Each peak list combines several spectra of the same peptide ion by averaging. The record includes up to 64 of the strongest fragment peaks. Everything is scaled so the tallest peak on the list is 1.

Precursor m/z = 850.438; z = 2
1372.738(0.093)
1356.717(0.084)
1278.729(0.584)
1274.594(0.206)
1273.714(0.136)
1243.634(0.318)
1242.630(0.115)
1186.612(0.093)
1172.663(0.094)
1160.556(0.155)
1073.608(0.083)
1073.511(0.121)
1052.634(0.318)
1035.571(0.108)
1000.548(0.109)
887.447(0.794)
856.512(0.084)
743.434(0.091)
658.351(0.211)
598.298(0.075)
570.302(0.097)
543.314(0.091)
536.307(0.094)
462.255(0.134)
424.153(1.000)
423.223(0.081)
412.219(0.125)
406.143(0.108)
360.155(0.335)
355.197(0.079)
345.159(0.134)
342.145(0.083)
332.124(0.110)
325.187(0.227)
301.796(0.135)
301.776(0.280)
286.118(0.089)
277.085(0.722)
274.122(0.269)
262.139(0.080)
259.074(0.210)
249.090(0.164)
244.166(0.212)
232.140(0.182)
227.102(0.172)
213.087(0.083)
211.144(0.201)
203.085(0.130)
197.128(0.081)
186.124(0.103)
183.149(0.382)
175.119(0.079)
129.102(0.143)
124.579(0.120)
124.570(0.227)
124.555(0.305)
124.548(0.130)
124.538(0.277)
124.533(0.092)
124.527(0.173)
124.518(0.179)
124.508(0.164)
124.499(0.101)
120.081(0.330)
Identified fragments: 175.119 [y1], 203.085 [b2], 232.140 [y2], 274.122 [b3], 345.159 [b4], 658.351 [y6], 1242.630 [y12]
Hits:
* AMAALGGEIEVPTLDGR (90%)
Modifications: none | Formula: C72H122N20O25S | Calculated mass: 1698.8611 Da | Explained intensity: 9% | Backbone bonds with an ion: 7 of 16 | Organism: Escherichia coli | Order not fixed by the main ion series: A1-M2, G6-V11, P12-D15

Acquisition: The sample is from Escherichia coli. Acquired with HCD fragmentation.